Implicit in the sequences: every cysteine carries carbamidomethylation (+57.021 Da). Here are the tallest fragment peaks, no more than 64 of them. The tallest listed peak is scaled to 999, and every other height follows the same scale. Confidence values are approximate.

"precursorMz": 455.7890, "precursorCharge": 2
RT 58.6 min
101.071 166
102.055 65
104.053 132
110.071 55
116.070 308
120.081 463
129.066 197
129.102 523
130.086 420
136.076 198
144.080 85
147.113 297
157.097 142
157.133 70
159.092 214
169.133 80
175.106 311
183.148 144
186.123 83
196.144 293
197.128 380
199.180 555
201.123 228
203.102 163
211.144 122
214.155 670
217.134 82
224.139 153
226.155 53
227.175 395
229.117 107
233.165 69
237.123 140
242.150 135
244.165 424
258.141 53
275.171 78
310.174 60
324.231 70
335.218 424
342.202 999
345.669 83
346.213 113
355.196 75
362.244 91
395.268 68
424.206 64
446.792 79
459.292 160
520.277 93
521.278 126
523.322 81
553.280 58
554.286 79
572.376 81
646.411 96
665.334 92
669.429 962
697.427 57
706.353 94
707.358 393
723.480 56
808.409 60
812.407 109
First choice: QIPLLAQK
Conf.: secure
Competing matches: none found
PTMs: none
Elemental formula: C42H75N11O11
Calculated monoisotopic mass: 909.5648 Da
Intensity explained: 33%
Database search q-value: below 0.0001
Observed mass: 909.563 Da
Order not shown by the fragments: Q1-I2, L5-A6
Fragment ions: {"a_1+": 101.071, "y_1-H2O+": 129.102, "y_1-NH3+": 130.086, "y_1+": 147.113, "a_2+": 214.155, "b_2-H2O+": 224.139, "b_2+": 242.150, "y_2-NH3+": 258.141, "y_2+": 275.171, "y_6++": 335.218, "internal-PLLA": 395.268, "y_4+": 459.292, "internal-PLLAQ": 523.322, "y_5+": 572.376, "y_6+": 669.429}

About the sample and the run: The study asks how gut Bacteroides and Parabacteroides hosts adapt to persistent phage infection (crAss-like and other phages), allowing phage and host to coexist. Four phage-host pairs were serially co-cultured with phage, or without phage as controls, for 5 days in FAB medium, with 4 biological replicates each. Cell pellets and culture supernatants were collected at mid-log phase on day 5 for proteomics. Digestion enzyme: trypsin. Fragmentation was carried out by HCD, with Orbitrap Exploris 480 as the instrument.